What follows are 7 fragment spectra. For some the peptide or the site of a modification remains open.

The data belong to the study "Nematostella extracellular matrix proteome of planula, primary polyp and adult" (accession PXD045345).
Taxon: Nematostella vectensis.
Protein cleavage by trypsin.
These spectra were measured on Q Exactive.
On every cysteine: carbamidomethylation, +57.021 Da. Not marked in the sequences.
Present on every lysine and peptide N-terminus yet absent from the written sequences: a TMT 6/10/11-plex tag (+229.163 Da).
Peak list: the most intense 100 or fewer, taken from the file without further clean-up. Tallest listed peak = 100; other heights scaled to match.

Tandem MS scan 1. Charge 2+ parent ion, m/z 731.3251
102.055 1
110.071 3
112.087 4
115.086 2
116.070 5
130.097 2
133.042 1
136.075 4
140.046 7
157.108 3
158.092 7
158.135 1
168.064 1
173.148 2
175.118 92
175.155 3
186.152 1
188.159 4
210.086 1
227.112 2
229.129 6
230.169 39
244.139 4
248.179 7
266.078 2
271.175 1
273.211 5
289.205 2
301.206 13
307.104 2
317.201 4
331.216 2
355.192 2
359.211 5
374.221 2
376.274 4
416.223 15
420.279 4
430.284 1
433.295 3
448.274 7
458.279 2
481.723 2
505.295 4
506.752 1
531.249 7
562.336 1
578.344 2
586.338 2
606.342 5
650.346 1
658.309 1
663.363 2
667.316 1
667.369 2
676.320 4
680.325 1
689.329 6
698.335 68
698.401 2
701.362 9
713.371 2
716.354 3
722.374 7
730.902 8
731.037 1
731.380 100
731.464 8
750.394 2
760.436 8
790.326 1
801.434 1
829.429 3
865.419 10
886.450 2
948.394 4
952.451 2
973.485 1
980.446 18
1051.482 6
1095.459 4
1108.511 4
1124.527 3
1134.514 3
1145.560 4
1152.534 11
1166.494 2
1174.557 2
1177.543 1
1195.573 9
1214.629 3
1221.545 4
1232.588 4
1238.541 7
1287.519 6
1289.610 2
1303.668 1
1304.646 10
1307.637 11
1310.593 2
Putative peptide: no confident match
Neutral mass: 1460.636 Da

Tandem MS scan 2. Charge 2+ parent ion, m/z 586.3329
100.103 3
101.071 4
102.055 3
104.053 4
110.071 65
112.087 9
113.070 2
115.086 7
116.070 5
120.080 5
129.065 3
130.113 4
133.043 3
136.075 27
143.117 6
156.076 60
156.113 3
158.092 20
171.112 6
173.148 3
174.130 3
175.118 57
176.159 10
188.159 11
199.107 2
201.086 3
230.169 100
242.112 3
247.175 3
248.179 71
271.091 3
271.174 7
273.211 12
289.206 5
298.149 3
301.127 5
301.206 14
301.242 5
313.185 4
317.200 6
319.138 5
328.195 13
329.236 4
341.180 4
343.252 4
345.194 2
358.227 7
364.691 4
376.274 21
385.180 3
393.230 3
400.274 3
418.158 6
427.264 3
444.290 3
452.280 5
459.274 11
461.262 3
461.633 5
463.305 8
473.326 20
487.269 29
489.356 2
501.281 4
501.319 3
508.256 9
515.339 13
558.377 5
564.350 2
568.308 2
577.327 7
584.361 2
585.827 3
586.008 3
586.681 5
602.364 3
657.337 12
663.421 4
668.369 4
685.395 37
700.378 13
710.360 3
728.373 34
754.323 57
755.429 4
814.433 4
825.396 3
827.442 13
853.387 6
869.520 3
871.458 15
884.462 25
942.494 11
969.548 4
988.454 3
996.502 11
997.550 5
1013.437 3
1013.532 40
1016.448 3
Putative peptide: none found
Neutral mass: 1170.651 Da

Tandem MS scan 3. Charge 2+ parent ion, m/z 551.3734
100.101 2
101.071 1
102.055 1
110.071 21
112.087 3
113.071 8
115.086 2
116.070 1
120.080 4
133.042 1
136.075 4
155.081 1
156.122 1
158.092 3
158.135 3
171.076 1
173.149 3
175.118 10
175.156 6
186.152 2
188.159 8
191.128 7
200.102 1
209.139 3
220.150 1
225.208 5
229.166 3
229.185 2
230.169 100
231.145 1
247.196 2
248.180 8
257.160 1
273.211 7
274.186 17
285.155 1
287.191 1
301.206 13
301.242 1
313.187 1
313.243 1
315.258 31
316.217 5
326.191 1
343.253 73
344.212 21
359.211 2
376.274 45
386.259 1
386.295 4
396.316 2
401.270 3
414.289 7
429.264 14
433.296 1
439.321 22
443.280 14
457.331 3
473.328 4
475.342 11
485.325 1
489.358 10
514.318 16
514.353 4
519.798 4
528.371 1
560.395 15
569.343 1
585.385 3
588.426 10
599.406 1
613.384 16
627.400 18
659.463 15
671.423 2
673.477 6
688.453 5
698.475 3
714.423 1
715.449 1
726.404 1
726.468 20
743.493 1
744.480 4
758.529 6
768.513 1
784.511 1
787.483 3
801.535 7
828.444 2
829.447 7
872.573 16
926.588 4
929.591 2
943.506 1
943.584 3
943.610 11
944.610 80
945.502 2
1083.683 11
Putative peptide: unidentified
Neutral mass: 1100.732 Da

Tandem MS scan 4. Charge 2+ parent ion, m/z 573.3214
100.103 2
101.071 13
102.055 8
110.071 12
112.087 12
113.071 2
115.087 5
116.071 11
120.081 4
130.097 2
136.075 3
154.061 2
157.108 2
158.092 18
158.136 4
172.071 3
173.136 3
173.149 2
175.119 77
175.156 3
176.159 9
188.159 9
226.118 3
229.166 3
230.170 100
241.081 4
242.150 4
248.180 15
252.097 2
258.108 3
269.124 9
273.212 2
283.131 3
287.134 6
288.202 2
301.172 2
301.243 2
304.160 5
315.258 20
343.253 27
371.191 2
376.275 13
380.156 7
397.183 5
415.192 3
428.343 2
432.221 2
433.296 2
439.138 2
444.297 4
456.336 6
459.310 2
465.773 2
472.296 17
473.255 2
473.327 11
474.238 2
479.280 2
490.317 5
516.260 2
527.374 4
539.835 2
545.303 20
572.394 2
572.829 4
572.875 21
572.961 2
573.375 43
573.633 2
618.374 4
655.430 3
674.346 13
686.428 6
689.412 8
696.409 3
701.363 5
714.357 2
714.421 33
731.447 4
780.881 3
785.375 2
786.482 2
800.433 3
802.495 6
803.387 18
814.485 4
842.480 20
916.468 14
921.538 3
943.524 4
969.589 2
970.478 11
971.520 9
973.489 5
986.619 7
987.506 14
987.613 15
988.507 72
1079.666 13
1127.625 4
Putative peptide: IEELQER
Confidence: strong, 95%
Lower-ranked matches: none
Mods: only the fixed ones | Theoretical neutral mass: 1144.6291 Da | From protein: Hflx-type G domain-containing protein (NEMVEDRAFT_v1g198618, A7RKY6) | Neutral mass: 1144.628 Da
Assigned peaks: 230.170: cleaved tag, 175.119: y1, 714.421: b4, 343.253: b1, 545.303: y4, 842.480: b5, 315.258: a1, 158.092: y1-NH3, 803.387: y6, 472.296: b2, 101.071: imm Q, 674.346: y5, 112.087: imm R-NH3, 971.520: b6, 102.055: imm E, 287.134: y2-NH3, 686.428: a4, 304.160: y2, 444.297: a2, 814.485: a5, 943.524: a6, 415.192: y3-NH3, 696.409: b4-H2O, 785.375: y6-H2O, 157.108: y1-H2O, 371.191: ELQ internal, 432.221: y3

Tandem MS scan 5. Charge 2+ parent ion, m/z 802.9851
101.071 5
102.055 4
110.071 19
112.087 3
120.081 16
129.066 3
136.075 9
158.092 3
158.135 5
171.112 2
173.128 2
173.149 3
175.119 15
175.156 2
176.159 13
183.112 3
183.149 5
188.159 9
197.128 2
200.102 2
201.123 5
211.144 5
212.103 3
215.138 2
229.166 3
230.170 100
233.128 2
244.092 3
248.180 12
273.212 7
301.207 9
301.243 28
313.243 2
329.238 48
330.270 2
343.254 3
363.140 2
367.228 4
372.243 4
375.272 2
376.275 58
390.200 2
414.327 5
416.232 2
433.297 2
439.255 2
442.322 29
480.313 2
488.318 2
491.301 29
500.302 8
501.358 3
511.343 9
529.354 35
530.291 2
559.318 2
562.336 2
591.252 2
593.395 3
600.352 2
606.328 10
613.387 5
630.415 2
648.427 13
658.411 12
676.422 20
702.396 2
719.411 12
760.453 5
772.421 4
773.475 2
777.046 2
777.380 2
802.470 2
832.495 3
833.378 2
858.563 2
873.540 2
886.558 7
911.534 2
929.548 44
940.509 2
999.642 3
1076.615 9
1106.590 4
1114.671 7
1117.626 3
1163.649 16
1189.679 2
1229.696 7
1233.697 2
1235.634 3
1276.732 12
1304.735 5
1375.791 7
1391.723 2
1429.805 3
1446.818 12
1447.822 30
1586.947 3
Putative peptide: no reliable match
Neutral mass: 1603.956 Da

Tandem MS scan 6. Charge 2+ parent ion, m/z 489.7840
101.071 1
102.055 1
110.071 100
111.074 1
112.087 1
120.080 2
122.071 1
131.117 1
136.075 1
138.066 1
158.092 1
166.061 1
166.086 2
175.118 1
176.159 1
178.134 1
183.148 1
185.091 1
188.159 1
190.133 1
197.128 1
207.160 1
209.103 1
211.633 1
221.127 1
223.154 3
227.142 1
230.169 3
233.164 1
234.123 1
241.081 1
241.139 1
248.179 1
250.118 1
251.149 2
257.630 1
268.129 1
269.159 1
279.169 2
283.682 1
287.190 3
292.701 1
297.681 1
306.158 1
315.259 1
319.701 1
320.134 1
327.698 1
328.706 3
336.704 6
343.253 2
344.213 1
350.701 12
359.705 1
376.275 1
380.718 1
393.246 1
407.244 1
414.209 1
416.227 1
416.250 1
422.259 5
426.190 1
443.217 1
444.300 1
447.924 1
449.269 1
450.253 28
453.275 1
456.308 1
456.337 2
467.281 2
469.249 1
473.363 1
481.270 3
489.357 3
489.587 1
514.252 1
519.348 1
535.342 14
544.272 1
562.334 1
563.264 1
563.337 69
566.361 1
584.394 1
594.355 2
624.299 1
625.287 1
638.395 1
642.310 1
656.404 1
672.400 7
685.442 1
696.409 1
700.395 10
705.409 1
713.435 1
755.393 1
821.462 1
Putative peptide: no peptide assigned
Neutral mass: 977.553 Da

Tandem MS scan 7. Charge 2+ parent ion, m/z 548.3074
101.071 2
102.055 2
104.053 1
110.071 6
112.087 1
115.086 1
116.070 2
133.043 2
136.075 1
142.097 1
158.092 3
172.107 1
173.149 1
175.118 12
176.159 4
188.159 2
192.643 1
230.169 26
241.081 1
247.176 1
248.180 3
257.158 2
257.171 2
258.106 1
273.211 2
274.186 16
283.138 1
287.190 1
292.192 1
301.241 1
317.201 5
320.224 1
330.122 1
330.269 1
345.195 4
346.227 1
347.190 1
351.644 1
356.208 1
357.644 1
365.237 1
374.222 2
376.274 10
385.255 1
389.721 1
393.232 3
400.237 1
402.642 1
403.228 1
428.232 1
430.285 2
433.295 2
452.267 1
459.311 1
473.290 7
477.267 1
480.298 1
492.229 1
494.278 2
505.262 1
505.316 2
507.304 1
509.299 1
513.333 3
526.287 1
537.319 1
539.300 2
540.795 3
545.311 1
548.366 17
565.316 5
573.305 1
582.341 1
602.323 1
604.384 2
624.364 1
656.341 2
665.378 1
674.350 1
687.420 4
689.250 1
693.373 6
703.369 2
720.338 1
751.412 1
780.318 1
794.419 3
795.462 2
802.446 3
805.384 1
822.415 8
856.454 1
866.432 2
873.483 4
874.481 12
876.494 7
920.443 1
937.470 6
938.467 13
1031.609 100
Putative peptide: YTAQEVR
Confidence: strong, 85%
Lower-ranked matches: none
Mods: only the fixed ones | Theoretical neutral mass: 1094.5923 Da | From protein: Translation machinery-associated protein 16 (NEMVEDRAFT_v1g246556, A7SPD8) | Neutral mass: 1094.600 Da
Assigned peaks: 230.169: cleaved tag, 274.186: y2, 175.118: y1, 822.415: b5, 693.373: b4, 565.316: b3, 158.092: y1-NH3, 393.232: b1, 794.419: a5, 703.369: y6, 494.278: b2, 101.071: imm Q, 102.055: imm E, 257.158: y2-NH3, 539.300: precursor-H2O²⁺, 665.378: a4, 112.087: imm R-NH3, 136.075: imm Y, 365.237: a1, 602.323: y5, 537.319: a3, 805.384: b5-NH3, 403.228: y3